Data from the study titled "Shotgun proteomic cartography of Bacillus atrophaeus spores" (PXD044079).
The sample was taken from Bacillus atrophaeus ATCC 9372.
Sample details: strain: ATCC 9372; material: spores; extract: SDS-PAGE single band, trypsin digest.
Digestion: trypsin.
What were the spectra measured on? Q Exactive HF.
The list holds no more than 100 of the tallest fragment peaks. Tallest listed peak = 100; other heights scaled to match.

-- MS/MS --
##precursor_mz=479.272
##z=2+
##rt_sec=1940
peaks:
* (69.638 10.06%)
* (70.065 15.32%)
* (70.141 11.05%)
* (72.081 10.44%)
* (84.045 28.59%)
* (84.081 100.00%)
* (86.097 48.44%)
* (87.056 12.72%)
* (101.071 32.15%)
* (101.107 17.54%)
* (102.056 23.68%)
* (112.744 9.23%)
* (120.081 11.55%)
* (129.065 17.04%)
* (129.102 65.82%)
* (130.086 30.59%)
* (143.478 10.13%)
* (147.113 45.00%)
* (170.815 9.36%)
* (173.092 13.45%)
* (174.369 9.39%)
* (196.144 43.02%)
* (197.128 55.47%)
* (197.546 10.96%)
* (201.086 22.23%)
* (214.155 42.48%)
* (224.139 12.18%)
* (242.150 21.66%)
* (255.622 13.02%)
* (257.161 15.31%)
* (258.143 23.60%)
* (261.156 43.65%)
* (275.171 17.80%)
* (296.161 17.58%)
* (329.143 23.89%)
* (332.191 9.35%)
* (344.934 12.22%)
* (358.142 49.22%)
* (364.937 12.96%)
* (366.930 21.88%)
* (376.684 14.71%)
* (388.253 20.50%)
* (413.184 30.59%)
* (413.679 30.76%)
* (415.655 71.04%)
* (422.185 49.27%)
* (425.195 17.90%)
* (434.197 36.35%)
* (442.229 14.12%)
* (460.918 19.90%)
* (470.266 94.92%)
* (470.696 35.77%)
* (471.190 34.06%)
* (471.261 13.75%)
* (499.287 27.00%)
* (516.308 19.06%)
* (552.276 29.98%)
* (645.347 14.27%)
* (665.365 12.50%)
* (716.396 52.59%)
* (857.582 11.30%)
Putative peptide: QIAEQLQK - 99%
Elemental formula: C41H72N12O14; Theoretical neutral mass: 956.5291 Da; Share of listed intensity explained: 52%; Backbone bonds with an ion: 6 of 7; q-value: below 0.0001; Source protein: Large ribosomal subunit protein bL9 (rplI, A0ABM5M3A5); Taxon: Bacillus atrophaeus; Order taken from the database: Q1-I2
Fragment assignments: imm(K-NH3) 84.081, p-H2O 2+ 470.266, y1-H2O 129.102, y6 716.396, imm(L/I) 86.097, y1 147.113, a2 214.155, a1 101.071, y1-NH3 130.086, b5-H2O 552.276, imm(E-H2O) 84.045, y4-NH3 499.287, internal AEQ 329.143, imm(E) 102.056, y2-NH3 258.143, b2 242.150, y3 388.253, y4 516.308, y2 275.171, b3-NH3 296.161, imm(K) 101.107, y2-H2O 257.161, y5 645.347, b4 442.229, b6-H2O 665.365, b2-H2O 224.139